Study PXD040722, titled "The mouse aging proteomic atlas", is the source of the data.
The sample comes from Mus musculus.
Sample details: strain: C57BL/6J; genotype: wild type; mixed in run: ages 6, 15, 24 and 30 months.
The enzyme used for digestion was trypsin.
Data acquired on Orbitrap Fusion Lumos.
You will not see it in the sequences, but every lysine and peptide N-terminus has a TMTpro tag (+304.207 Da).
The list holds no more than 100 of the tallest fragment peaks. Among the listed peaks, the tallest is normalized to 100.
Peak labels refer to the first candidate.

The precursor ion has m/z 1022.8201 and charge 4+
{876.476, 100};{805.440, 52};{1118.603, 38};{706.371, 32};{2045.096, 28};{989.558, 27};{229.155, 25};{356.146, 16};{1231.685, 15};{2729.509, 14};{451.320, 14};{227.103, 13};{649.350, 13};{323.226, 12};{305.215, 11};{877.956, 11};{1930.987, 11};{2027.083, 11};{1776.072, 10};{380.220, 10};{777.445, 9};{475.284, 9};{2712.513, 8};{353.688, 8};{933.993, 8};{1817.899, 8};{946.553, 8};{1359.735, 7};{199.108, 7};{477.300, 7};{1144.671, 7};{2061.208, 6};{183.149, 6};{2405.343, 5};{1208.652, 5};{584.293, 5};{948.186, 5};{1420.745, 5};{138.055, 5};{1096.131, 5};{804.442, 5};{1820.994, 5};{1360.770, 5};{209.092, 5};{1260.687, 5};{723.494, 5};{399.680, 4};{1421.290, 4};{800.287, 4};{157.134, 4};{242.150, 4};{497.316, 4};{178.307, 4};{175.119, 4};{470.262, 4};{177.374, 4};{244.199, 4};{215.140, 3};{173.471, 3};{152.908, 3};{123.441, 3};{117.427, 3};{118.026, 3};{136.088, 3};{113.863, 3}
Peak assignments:
* 242.150 = IQ internal
* 305.215 = tag ion
* 451.320 = y1
* 649.350 = b3
* 706.371 = b4
* 777.445 = a5
* 805.440 = b5
* 876.476 = b6
* 989.558 = b7
* 1118.603 = b8
* 1231.685 = b9
* 1359.735 = b10
* 1776.072 = y7
* 2061.208 = y10
* 2405.343 = y13
* 2712.513 = y16-NH3
* 2729.509 = y16
Call: TQDGVALEIQPLNSQEGLDSEDKEKK
Estimated confidence: very likely, 90%
Modifications: only the fixed ones
Formula: C152[13C]28H299N37[15N]8O60
Monoisotopic mass: 4087.2431 Da
Precursor mass error: +2.0 ppm
Share of listed intensity explained: 53%
Cleavages seen: 12 of 25
Taxon: Mus musculus
Measured neutral mass: 4087.251 Da
Order not fixed by the main ion series: T1-D3, P11-N13, S14-E16, G17-D19, S20-K25